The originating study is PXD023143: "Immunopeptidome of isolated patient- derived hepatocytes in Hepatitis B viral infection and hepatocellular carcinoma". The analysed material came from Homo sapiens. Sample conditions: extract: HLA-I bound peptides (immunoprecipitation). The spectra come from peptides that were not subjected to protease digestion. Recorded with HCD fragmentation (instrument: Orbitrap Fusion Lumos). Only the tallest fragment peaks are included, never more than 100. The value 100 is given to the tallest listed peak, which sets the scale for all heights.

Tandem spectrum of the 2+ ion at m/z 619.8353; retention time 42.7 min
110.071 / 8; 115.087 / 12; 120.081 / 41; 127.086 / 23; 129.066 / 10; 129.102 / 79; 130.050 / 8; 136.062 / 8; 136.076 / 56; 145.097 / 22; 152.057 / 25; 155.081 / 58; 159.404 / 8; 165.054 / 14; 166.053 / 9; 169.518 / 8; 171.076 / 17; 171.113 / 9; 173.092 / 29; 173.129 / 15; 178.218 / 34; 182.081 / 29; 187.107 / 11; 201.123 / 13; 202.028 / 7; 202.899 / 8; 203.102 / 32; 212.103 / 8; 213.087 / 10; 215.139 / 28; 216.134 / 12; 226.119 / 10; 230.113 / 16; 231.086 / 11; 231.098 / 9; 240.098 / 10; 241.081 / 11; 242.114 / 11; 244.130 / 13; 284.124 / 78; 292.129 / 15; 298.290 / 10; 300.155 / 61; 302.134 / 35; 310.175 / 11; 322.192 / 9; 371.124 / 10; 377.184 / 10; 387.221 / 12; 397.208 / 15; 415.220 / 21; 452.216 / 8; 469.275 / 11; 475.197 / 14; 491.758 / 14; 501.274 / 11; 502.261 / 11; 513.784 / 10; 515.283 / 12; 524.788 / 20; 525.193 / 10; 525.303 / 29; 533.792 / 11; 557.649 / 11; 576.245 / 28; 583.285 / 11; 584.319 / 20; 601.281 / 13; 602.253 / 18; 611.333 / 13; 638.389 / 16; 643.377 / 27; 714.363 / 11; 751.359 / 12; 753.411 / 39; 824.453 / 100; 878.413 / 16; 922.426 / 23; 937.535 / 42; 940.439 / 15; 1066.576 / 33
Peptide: ATEIADIKSKY (near certain)
Chemical formula: C55H91N13O19
Mass error: +0.5 ppm
Backbone bonds with an ion: 10 of 10
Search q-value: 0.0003
Source protein: Early endosome antigen 1 (EEA1, Q15075)
Location: 169-179
Observed mass: 1237.656 Da
Order not shown by the fragments: none
Peak annotations: y1+ 182.081 | y2+ 310.175 | y3+ 397.208 | y4+ 525.303 | y5+ 638.389 | y6+ 753.411 | y7+ 824.453 | y8+ 937.535 | y8++ 469.275 | y9+ 1066.576 | y9++ 533.792 | y10++ 584.319 | b2+ 173.092 | b3+ 302.134 | b4+ 415.220 | b6+ 601.281 | b7+ 714.363 | y9-H2O++ 524.788 | b2-H2O+ 155.081 | b3-H2O+ 284.124 | a2+ 145.097 | a4+ 387.221 | int(TE-CO) 203.102 | int(TE-H2O) 213.087 | int(KS) 216.134 | int(TE) 231.098 | int(IAD) 300.155 | immonium Y 136.076